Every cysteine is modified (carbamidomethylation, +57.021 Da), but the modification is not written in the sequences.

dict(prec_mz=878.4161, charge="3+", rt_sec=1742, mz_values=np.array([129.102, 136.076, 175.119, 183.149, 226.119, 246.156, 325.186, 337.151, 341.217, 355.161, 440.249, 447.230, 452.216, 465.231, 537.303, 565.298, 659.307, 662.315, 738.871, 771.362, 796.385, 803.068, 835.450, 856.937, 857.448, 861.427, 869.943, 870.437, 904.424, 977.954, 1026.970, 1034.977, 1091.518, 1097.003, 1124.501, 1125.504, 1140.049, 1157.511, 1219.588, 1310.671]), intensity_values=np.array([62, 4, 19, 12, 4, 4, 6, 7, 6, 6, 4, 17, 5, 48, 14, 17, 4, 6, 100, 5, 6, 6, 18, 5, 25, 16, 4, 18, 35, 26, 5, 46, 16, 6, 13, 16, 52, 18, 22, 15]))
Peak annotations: y1 175.12, y10 1219.59, y12(2+) 738.87, y13(2+) 796.39, y15(2+) 904.42, y16(2+) 977.95, y17(2+) 1034.98, y18(2+) 1091.52, y19(2+) 1140.05, y20(3+) 803.07, b3 355.16, b4 452.22, b5 565.30, b10 1157.51, b3-H2O 337.15, b6-NH3 662.32, a5 537.30, internal-PIN 325.19, immonium Y 136.08
Peptide candidates:
* [Gln->pyro-Glu]-QDKPINFSEDTRPSPCYQLAQR	0.90
PTMs: cyclisation to pyroglutamate on the N-terminus; Monoisotopic mass: 2632.2340 Da; Precursor mass error: -2.9 ppm; Share of listed intensity explained: 57%; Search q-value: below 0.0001; Stretches of unproven order: Q1-D2, S8-E9, T11-R12, P13-Q21

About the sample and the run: The sample analysed here came from Mus musculus. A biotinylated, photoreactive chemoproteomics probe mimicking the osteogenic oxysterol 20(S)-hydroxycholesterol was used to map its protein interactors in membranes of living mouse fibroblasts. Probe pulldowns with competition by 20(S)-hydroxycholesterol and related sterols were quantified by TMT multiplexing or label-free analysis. Experimental condition: strain: NIH3T3; material: cell lysate; extract: biotinylated 20(S)-hydroxycholesterol probe pulldown. The digesting enzyme was trypsin. Fragmentation was carried out by HCD.